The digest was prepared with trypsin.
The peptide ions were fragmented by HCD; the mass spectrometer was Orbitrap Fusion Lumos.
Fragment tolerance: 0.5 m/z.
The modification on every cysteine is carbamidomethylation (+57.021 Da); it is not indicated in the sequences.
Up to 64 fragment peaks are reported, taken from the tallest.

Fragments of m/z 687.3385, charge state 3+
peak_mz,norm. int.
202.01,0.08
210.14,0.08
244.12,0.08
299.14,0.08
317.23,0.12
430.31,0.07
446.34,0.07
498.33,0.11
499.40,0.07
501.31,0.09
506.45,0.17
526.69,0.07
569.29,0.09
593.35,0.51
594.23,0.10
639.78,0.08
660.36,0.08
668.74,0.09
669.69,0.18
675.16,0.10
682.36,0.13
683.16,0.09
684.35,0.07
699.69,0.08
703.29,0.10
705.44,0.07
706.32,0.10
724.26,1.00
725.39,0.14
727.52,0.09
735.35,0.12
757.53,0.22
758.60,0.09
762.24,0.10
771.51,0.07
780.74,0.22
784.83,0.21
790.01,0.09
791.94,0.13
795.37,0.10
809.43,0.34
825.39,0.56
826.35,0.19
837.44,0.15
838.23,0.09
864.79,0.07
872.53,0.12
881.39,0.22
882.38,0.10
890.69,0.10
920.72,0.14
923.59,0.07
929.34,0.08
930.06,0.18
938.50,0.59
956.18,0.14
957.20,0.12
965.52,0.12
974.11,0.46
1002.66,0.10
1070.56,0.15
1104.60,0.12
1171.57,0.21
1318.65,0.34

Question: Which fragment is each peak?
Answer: y4+ 506.45 | y5+ +S 593.35 | y7+ +TM 825.39 | y9+ +NM 1070.56 | y10+ +T 1171.57 | y11+ +F 1318.65 | y13++ +IK 780.74 | y15++ +SD 881.39 | y16++ +N 938.50 | y17++ +A 974.11 | b3+ +LAN 299.14 | b5+ +SD 501.31 | b10+ 1104.60 | b12++ +MT 668.74 | y6-H2O+ 706.32 | y9-H2O++ 526.69 | y13-H2O++ 771.51 | y6+ or y12++ 724.26 | b8-NH3+ or y15-H2O++ 872.53 | y5+ 13C 594.23 | y7+ 13C 826.35

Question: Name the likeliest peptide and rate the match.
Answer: LANSDIKFTNMTMSTMVR, high

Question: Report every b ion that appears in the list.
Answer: b3, b5, b10 and b12.

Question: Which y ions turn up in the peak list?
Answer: y4, y5, y7, y9, y10, y11, y13, y15, y16 and y17.